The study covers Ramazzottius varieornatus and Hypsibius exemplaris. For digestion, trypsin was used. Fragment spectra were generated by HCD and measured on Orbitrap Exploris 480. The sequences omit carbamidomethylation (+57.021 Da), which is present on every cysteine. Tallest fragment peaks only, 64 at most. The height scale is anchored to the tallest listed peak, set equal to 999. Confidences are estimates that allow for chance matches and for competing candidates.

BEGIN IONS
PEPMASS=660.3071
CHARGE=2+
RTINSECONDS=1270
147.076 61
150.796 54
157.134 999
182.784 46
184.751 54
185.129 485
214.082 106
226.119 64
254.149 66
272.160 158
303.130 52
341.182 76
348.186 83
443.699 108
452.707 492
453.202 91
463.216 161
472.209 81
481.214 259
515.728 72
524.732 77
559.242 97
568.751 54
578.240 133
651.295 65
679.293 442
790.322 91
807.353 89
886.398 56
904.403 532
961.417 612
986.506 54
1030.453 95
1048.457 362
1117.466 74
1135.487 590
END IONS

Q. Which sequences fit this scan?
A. ALSSGPQTDDNSK
Estimated probability: 99%

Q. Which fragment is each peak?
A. a2 = 157.134; b2 = 185.129; PQ internal = 226.119; b3-H2O = 254.149; b3 = 272.160; b4-H2O = 341.182; y3 = 348.186; y8-H2O^2 = 443.699; y8^2 = 452.707; y4 = 463.216; y9-H2O^2 = 472.209; y9^2 = 481.214; y10-H2O^2 = 515.728; y10^2 = 524.732; y11-H2O^2 = 559.242; y5 = 578.240; p-H2O^2 = 651.295; y6 = 679.293; y7-NH3 = 790.322; y7 = 807.353; y8-H2O = 886.398; y8 = 904.403; y9 = 961.417; y10-H2O = 1030.453; y10 = 1048.457; y11-H2O = 1117.466; y11 = 1135.487

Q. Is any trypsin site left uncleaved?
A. Zero.